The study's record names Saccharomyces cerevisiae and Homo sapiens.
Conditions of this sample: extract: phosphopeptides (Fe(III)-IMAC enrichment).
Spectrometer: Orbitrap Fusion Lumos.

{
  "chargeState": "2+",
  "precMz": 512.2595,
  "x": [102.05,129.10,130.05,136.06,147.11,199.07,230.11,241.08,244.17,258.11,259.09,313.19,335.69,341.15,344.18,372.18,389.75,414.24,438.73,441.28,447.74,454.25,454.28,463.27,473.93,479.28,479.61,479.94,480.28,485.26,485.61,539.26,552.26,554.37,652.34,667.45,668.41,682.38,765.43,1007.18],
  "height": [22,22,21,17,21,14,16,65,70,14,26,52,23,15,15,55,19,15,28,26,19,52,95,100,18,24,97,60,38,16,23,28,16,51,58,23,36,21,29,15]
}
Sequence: EELKS(ph)IPK
Estimated confidence: leaning
Other contenders: ELEKS(ph)IPK, doubtful
Measured neutral mass: 1022.504 Da
Annotation for the first candidate:
147.11	y_1
244.17	y_2
652.34	y_5
765.43	y_6
447.74	y_7 2+
259.09	b_2
372.18	b_3
129.10	y_1-H2O
554.37	y_5-H3PO4
667.45	y_6-H3PO4
438.73	y_7-H2O 2+
241.08	b_2-H2O
682.38	b_6-H3PO4
102.05	a_1
344.18	a_3
463.27	parent-H3PO4 2+